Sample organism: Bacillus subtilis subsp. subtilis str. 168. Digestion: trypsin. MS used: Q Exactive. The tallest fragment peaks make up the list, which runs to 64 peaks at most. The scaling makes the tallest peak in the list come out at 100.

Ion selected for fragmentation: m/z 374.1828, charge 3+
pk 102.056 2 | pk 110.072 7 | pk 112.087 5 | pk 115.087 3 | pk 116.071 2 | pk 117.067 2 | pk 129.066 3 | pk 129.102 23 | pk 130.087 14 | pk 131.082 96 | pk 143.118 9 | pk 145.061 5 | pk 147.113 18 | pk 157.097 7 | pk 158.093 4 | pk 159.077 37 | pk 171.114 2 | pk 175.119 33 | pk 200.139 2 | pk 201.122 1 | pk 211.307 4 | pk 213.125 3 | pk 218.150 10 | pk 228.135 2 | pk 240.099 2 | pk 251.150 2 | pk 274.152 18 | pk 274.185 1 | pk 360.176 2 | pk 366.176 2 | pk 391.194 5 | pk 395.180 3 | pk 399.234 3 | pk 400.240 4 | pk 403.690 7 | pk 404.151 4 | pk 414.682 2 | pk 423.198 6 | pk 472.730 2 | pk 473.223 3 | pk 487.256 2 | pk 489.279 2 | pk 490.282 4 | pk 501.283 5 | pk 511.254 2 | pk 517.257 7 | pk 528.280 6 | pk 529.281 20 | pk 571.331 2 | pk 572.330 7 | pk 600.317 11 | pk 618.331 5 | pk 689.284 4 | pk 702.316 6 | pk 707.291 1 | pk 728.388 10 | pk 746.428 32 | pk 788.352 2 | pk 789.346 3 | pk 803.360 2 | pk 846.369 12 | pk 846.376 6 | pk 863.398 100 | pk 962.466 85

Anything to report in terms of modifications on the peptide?
No, there is none to report.

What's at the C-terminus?
It is arginine (R).

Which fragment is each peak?
mz,ion
175.119,y1
391.194,y3
274.152,y4 2+
360.176,y6 2+
403.690,y7 2+
863.398,y8
962.466,y9
517.257,y10 2+
159.077,b2
158.093,y1-NH3
529.281,y4-H2O
702.316,y6-NH3
789.346,y7-NH3
395.180,y7-NH3 2+
846.369,y8-NH3
423.198,y8-H2O 2+
472.730,y9-H2O 2+
473.223,y9-NH3 2+
131.082,a2
117.067,int GS-CO
129.102,int VG-CO
143.118,int AV-CO
145.061,int GS
157.097,int VG
171.114,int AV
228.135,int AVG
102.056,immonium E
112.087,immonium R-NH3

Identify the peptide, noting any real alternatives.
  SAVGSGDRSER (firm, 99%)